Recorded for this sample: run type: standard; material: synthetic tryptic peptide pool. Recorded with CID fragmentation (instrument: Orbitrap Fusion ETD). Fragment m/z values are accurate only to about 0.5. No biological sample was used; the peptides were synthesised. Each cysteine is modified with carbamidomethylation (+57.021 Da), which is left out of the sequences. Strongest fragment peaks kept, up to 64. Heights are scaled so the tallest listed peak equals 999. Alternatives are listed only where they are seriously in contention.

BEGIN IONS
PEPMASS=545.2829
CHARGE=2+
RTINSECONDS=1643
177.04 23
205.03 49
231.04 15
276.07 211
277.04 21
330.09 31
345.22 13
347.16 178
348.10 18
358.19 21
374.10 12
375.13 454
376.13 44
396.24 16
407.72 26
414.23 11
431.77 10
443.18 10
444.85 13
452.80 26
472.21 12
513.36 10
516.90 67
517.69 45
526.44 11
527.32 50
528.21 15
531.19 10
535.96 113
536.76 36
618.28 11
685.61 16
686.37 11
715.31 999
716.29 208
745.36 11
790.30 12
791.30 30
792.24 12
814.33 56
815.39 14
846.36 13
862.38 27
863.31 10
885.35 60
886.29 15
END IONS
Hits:
#1 GFAVPSGETPK 0.99
Modified residues: none
Molecular formula: C49H76N12O16
Monoisotopic mass: 1088.5502 Da
Precursor error: +0.9 ppm
Bond coverage: 4 of 10
Measured neutral mass: 1088.551 Da
Residues the ladder does not order: P5-K11
Assignments: 177.04 [a2] | 205.03 [b2] | 276.07 [b3] | 347.16 [a4] | 375.13 [b4] | 376.13 [b4 13C] | 407.72 [y8++] | 516.90 [y10++] | 535.96 [parent-H2O++] | 715.31 [y7] | 716.29 [y7 13C] | 814.33 [y8] | 815.39 [y8 13C] | 885.35 [y9] | 886.29 [y9 13C]